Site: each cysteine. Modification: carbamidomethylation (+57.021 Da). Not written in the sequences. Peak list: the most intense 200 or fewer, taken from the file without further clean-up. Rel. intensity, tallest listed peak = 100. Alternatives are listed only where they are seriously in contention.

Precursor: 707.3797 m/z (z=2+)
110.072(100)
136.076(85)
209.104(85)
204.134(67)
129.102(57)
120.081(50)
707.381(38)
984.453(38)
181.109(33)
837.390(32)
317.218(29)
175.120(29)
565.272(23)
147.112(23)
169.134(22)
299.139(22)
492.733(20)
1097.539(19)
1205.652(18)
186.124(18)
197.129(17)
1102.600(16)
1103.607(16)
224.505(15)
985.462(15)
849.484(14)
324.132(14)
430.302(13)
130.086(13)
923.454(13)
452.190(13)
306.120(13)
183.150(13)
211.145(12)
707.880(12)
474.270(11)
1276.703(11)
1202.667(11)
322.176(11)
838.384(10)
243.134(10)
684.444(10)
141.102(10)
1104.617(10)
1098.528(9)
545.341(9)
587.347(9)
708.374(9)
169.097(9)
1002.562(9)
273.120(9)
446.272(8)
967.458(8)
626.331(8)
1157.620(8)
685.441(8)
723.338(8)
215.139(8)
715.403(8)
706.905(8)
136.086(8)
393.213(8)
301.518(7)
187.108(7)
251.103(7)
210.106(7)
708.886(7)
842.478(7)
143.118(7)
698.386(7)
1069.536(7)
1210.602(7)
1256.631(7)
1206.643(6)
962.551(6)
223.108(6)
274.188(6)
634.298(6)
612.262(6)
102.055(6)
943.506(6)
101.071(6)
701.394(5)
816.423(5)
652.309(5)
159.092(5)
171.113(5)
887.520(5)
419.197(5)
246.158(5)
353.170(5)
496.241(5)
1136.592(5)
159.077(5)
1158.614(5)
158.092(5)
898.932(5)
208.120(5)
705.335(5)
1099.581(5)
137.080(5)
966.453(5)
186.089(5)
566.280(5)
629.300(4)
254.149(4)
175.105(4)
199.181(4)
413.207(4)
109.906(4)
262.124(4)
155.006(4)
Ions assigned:
- imm. H, 110.072
- b2, 209.104
- y2, 204.134
- y1-H2O, 129.102
- imm. F, 120.081
- precursor++, 707.381
- b9, 984.453
- a2, 181.109
- b8, 837.390
- y3, 317.218
- b5, 565.272
- y1, 147.112
- b9++, 492.733
- b10, 1097.539
- y11, 1205.652
- y2-H2O, 186.124
- b9 isotope, 985.462
- y8, 849.484
- b3, 324.132
- y4, 430.302
- y1-NH3, 130.086
- b4, 452.190
- b3-H2O, 306.120
- precursor++ isotope, 707.880
- y12, 1276.703
- SAN internal, 273.120
- b7, 723.338
- y2-NH3, 187.108
- b2 isotope, 210.106
- LG-CO internal, 143.118
- a10, 1069.536
- b6-H2O, 634.298
- imm. Q, 101.071
- b6, 652.309
- LG internal, 171.113
- b8++, 419.197
- b7-H2O++, 353.170
- SA internal, 159.077
- AN-CO internal, 158.092
- b7-H2O, 705.335
- b9-H2O, 966.453
- AN internal, 186.089
- b5 isotope, 566.280
Top hit: HADQLSANFLLGK - confident
Error: +2.6 ppm | Share of listed intensity explained: 57% | Backbone bonds with an ion: 12 of 12 | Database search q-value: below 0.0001

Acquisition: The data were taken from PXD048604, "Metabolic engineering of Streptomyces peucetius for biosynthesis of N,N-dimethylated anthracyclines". Species of origin: Streptomyces peucetius subsp. caesius. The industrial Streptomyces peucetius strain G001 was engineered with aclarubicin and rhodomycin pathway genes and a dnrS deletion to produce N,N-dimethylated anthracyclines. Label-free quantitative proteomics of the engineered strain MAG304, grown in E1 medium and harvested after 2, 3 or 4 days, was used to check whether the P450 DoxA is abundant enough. Enzyme: trypsin. Instrument: Q Exactive HF; fragmentation: HCD.